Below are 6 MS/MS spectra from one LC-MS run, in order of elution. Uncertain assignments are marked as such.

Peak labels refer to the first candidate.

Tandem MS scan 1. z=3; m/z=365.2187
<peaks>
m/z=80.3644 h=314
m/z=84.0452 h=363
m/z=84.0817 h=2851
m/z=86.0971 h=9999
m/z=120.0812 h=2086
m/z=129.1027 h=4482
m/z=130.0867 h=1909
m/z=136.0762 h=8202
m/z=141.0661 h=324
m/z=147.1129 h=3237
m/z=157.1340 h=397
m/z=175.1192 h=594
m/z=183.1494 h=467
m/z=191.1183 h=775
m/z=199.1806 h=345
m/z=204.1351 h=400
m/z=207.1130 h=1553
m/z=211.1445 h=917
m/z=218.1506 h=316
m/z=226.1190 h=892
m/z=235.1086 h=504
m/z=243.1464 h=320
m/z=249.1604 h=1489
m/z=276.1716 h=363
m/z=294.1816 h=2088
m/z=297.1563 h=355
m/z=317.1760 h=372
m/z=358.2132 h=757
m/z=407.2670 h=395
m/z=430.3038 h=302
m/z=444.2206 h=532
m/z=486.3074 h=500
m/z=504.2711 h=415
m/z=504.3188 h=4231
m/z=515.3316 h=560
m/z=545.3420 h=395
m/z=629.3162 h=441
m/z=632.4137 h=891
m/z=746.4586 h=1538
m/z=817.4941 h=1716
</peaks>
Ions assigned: 147.11 [y1], 294.18 [y2], 407.27 [y3], 204.14 [y3^2+], 504.32 [y4], 632.41 [y5], 746.46 [y6], 817.49 [y7], 129.10 [y1-H2O], 130.09 [y1-NH3], 276.17 [y2-H2O], 486.31 [y4-H2O], 444.22 [b4-H2O], 249.16 [a2], 183.15 [internal PL-CO], 207.11 [internal YA-CO], 211.14 [internal PL], 235.11 [internal YA], 243.15 [internal NK], 358.21 [internal PLF], 84.08 [imm K-NH3], 86.10 [imm L/I], 120.08 [imm F], 136.08 [imm Y]
Interpretation: LYANKPLFK
ID confidence: 0.99
Modified residues: none
Precursor mass error: +1.0 ppm
Explained intensity: 88%
Neutral mass: 1092.634 Da

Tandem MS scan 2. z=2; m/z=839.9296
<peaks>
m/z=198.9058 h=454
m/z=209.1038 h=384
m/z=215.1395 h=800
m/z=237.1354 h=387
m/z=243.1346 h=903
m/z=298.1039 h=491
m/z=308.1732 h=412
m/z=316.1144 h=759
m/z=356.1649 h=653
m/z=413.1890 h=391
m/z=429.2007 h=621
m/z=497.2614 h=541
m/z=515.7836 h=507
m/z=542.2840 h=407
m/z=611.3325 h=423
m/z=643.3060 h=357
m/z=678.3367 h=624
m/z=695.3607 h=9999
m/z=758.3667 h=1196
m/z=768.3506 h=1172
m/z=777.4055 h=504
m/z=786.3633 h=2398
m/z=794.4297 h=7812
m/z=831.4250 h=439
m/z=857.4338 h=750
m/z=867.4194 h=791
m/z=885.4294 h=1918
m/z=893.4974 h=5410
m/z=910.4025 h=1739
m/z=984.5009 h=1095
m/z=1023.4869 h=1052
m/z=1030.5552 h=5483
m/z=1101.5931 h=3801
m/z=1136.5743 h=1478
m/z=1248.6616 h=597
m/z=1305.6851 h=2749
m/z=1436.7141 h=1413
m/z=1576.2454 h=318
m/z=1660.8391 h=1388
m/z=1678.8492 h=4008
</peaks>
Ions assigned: 497.26 [y4], 695.36 [y6], 794.43 [y7], 893.50 [y8], 1030.56 [y9], 515.78 [y9^2+], 1101.59 [y10], 1248.66 [y11], 1305.69 [y12], 1436.71 [y13], 243.13 [b2], 786.36 [b7], 885.43 [b8], 984.50 [b9], 678.34 [y6-NH3], 777.41 [y7-NH3], 356.16 [b3-H2O], 413.19 [b4-H2O], 768.35 [b7-H2O], 867.42 [b8-H2O], 215.14 [a2], 758.37 [a7], 857.43 [a8], 1678.85 [precursor], 209.10 [internal AH], 237.14 [internal HV], 308.17 [internal AHV]
Interpretation: ELMGFAHVVPTHQGR
ID confidence: 0.99
Modified residues: none
Precursor mass error: +2.2 ppm
Explained intensity: 85%
Neutral mass: 1677.845 Da

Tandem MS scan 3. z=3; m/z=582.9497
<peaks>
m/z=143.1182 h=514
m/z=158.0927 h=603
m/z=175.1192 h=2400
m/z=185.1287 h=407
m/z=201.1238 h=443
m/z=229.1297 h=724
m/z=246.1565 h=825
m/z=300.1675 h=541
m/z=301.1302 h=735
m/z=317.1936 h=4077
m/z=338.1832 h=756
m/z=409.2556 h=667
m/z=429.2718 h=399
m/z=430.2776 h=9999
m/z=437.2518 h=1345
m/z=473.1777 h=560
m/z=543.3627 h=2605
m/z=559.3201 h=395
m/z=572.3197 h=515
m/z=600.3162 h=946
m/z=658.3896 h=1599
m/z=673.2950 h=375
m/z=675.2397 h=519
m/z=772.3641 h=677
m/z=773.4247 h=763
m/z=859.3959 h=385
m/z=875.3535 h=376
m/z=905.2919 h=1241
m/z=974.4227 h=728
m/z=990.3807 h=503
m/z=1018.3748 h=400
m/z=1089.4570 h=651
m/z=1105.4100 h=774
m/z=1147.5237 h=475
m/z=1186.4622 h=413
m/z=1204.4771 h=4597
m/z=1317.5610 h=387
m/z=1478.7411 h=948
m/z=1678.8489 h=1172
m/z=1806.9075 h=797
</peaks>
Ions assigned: 175.12 [y1], 246.16 [y2], 317.19 [y3], 430.28 [y4], 543.36 [y5], 658.39 [y6], 1147.52 [y11], 437.25 [b4], 600.32 [b5], 772.36 [b7], 859.40 [b8], 974.42 [b9], 1089.46 [b10], 1204.48 [b11], 1317.56 [b12], 158.09 [y1-NH3], 229.13 [y2-NH3], 300.17 [y3-NH3], 1186.46 [b11-H2O], 409.26 [a4], 572.32 [a5], 185.13 [internal LA], 201.12 [internal SI], 301.13 [internal HY], 338.18 [internal SIH], 473.18 [internal HYGD]
Interpretation: VSIHYGDSDDDILAAR
ID confidence: 0.99
Modified residues: none
Precursor mass error: +3.0 ppm
Explained intensity: 81%
Neutral mass: 1745.827 Da

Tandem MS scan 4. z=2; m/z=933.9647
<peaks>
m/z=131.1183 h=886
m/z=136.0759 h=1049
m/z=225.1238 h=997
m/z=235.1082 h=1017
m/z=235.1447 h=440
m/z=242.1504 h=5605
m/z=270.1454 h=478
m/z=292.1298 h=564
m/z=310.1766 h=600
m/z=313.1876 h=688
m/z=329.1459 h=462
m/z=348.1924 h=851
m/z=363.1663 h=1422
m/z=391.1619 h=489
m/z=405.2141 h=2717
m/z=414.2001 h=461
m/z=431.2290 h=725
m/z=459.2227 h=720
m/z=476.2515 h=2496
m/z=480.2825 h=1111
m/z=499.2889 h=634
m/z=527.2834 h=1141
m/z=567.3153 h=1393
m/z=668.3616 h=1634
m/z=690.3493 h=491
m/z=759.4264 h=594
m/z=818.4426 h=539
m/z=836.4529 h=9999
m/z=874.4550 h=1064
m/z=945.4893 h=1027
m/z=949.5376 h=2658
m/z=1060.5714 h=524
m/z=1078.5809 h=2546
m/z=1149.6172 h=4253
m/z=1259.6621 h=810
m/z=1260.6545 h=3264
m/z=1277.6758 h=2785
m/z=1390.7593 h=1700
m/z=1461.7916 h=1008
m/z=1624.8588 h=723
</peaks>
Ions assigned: 759.43 [y7], 874.46 [y8], 945.49 [y9], 235.14 [a2], 136.08 [imm Y]
Interpretation: VYTAMNELADGDVLEVK
ID confidence: 0.60
Neutral mass: 1865.915 Da
Probable second peptide in the scan: IQYAIQAELPATSGLYK, charge 2, m/z 933.51; its peaks: 242.15 [b2], 310.18 [y2], 405.21 [b3], 476.25 [b4], 480.28 [y4], 567.32 [y5], 668.36 [y6], 836.45 [y8], 949.54 [y9], 1078.58 [y10], 1149.62 [y11], 1277.68 [y12], 1390.76 [y13], 1461.79 [y14], 1624.86 [y15]

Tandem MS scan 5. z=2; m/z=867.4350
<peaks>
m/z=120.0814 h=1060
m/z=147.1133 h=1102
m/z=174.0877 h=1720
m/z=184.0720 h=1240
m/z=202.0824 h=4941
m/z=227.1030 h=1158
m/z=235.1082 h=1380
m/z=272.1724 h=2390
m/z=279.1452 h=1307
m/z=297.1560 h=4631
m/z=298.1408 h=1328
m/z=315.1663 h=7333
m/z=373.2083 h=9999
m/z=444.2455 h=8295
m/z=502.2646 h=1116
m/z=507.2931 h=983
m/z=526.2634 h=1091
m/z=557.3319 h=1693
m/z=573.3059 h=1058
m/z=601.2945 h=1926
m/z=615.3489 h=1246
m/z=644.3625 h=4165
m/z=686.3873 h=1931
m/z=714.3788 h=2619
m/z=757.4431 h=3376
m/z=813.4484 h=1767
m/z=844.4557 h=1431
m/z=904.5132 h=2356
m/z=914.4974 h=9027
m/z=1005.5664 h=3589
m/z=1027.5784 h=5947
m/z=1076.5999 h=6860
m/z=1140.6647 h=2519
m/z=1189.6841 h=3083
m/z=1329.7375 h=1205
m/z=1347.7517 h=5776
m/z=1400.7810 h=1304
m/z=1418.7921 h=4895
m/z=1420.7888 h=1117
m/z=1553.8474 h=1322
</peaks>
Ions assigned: 272.17 [y2], 601.29 [y5], 714.38 [y6], 813.45 [y7], 914.50 [y8], 1027.58 [y9], 1140.66 [y10], 235.11 [a2], 120.08 [imm F]
Interpretation: DFSDELITVIAEEPR
ID confidence: 0.99
Modified residues: none
Precursor mass error: +2.0 ppm
Explained intensity: 24%
Neutral mass: 1732.855 Da
Probable second peptide in the scan: NSIAGTLATFLSIAPEK, charge 2, m/z 866.98; its peaks: 147.11 [y1], 202.08 [b2], 315.17 [b3], 373.21 [y3], 444.25 [y4], 557.33 [y5], 644.36 [y6], 757.44 [y7], 904.51 [y8], 1005.57 [y9], 1076.60 [y10], 1189.68 [y11], 1347.75 [y13], 1418.79 [y14]

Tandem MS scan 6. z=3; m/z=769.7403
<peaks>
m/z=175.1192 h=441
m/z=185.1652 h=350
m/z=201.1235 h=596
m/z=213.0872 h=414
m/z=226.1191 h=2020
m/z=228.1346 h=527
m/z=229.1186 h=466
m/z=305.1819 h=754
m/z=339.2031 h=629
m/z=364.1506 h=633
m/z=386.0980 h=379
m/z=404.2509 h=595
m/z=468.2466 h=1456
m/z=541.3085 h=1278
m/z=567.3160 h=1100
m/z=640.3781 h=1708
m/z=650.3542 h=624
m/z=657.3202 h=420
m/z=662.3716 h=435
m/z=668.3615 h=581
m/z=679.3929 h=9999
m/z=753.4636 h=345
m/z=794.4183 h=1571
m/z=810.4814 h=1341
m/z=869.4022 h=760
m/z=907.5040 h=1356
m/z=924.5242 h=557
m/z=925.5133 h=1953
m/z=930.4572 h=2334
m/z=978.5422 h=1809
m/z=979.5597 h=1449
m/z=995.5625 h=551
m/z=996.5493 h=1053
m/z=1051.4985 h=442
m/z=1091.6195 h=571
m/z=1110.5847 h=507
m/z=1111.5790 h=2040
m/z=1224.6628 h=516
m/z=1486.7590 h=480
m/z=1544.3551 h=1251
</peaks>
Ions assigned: 175.12 [y1], 679.39 [y5], 794.42 [y6], 907.50 [y7], 978.54 [y8], 1091.62 [y9], 228.13 [b2], 657.32 [b6], 869.40 [b8], 662.37 [y5-NH3], 1051.50 [b10-H2O]
Interpretation: VQSIDNPDLSFIAIDPFLFR
ID confidence: 0.90
Modified residues: none
Precursor mass error: +1.9 ppm
Explained intensity: 40%
Neutral mass: 2306.199 Da
Probable second peptide in the scan: GVPQIEVTFDIDANGIVHVSAK, charge 3, m/z 770.41; its peaks: 305.18 [y3], 404.25 [y4], 541.31 [y5], 640.38 [y6], 753.46 [y7], 810.48 [y8], 924.52 [y9], 995.56 [y10], 1110.58 [y11]

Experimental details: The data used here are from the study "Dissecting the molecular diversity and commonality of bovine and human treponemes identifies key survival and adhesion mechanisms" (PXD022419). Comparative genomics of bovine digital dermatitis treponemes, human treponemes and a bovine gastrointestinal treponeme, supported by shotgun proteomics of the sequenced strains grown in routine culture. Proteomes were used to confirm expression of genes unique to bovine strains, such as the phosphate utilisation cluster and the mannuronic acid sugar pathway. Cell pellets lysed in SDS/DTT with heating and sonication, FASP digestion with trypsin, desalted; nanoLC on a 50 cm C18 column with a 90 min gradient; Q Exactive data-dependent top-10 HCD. Enzymatic digestion was performed using trypsin. The instrument in this experiment was Q Exactive.